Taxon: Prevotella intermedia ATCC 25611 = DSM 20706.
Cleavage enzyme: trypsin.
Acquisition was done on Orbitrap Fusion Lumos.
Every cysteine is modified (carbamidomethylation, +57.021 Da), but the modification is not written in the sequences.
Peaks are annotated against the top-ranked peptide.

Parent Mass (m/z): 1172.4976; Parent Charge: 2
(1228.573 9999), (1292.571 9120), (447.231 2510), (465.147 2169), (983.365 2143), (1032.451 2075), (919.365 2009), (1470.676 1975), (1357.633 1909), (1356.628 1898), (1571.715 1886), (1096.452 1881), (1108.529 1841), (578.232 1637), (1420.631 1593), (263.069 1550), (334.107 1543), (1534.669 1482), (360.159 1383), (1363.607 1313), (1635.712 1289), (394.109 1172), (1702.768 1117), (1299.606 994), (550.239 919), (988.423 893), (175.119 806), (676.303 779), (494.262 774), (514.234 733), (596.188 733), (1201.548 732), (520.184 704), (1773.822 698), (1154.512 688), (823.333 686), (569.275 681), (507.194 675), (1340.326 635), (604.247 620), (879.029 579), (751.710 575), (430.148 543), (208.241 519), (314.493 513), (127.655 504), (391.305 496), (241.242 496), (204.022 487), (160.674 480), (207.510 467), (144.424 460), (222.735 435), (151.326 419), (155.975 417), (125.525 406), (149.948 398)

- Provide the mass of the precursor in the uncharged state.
  The expression (m/z − 1.00728) × 2 evaluates to 2342.981 Da.

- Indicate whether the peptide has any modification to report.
  Yes. Modification entry: oxidation on M4 and oxidation on M15.

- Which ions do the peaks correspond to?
  y1+ +R at 175.119, y5+ at 447.231, y7+ +ND at 676.303, y8+ +M[Oxidation] at 823.333, y9+ +C at 983.365, y10+ +I at 1096.452, y12+ +PV at 1292.571, y13+ +A at 1363.607, y14+ +G at 1420.631, y15+ +N at 1534.669, y16+ +T at 1635.712, b3+ +IMD at 360.159, b4+ +M[Oxidation] at 507.194, b5+ +A at 578.232, y9-CH4SO+ at 919.365, y10-CH4SO+ at 1032.451, y12-CH4SO+ at 1228.573, y13-CH4SO+ at 1299.606, y14-CH4SO+ at 1356.628, y15-CH4SO+ at 1470.676, y16-CH4SO+ at 1571.715, y17-CH4SO+ at 1702.768, b5-CH4SO+ at 514.234, b10-CH4SO+ at 988.423, a5+ at 550.239, internal DM[Oxidation]A at 334.107, internal MDM[Oxidation] at 394.109, internal MDM[Oxidation]A at 465.147, y14-CH4SO+ iso1 at 1357.633

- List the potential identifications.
  - IMDM[Oxidation]AMTNGAPVICM[Oxidation]NDSGGAR 95%

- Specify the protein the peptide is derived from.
  Propionyl-CoA carboxylase beta chain (CTM62_01615, A0A2D3L4R1), residues 114 to 135 (not unique: other genes encoding it, 6).

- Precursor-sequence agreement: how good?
  Expected m/z 1172.4966; deviation +0.9 ppm.

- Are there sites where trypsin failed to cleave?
  Count: 0.

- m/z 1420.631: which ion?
  Ion y14+ is the peak at m/z 1420.631: the last 14 residues (GAPVICMNDSGGAR), charge 1+.